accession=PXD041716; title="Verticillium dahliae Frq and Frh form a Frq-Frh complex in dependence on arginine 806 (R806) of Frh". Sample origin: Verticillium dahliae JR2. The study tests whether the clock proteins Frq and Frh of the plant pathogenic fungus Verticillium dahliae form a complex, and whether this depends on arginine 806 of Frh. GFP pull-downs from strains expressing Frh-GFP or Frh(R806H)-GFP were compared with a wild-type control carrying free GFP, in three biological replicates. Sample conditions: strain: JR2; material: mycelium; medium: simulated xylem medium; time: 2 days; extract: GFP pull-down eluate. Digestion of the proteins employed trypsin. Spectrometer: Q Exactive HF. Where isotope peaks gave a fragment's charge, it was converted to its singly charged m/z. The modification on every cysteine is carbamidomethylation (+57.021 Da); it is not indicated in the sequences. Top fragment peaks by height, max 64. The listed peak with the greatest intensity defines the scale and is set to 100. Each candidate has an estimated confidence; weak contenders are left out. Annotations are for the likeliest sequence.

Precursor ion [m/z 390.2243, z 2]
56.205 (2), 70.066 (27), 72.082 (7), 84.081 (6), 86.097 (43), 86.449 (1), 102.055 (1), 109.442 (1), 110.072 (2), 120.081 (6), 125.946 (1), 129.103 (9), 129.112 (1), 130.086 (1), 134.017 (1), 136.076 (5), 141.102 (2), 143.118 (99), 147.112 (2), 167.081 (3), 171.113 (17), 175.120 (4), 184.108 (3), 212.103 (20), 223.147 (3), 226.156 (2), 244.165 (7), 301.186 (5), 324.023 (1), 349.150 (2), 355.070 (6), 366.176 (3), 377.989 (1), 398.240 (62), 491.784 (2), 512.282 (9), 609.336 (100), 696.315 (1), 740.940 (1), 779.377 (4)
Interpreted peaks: 147.112: y1 | 244.165: y2 | 301.186: y3 | 398.240: y4 | 512.282: y5 | 609.336: y6 | 171.113: b2 | 129.103: y1-H2O | 130.086: y1-NH3 | 226.156: y2-H2O | 143.118: a2 | 184.108: internal-PN-CO | 212.103: internal-PN | 366.176: internal-PNPG | 70.066: imm(P) | 84.081: imm(K-NH3) | 86.097: imm(L/I)
Rank 1: GLPNPGPK (99%)
Mass error: +0.4 ppm; Cleavages seen: 6 of 7; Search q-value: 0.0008; Protein match: Transcriptional repressor Tup1 N-terminal domain-containing protein (BJF96_g4614, A0A2J8DQN5); Position in protein: 531-538; Measured neutral mass: 778.434 Da; Residues the ladder does not order: G1-L2